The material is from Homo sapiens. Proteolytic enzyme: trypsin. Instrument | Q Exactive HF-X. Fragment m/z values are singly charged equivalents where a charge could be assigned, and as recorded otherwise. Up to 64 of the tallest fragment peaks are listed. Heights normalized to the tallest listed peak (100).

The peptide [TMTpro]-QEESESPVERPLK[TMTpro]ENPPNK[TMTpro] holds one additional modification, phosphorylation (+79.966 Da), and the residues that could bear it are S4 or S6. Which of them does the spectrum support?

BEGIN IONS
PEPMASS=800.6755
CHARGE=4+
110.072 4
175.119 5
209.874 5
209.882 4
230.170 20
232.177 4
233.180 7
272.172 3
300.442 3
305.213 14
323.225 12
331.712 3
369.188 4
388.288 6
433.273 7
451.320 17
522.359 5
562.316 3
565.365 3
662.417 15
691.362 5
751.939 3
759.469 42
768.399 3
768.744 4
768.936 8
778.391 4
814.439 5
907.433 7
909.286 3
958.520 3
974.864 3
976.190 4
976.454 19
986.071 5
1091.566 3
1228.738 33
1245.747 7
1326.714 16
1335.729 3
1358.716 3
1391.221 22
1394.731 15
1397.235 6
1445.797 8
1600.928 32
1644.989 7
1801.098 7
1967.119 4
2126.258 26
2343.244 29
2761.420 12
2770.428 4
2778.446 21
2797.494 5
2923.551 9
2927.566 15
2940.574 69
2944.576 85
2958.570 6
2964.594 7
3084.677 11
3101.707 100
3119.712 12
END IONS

Site: S6. Peptide: [TMTpro]-QEESES[Phospho]PVERPLK[TMTpro]ENPPNK[TMTpro]. Evidence: b4 at 778.391 and b5 at 907.433. Fits S6. Does not fit S4.

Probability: 0.99
Matched peaks: intact tag = 305.213, y3²⁺ = 331.712, b1 = 433.273, y1 = 451.320, b2 = 562.316, y2 = 565.365, y3 = 662.417, b3 = 691.362, y4 = 759.469, b4 = 778.391, b5 = 907.433, b6-H3PO4 = 976.454, y9 = 1644.989, y10 = 1801.098, y13 = 2126.258, b15-H3PO4 = 2343.244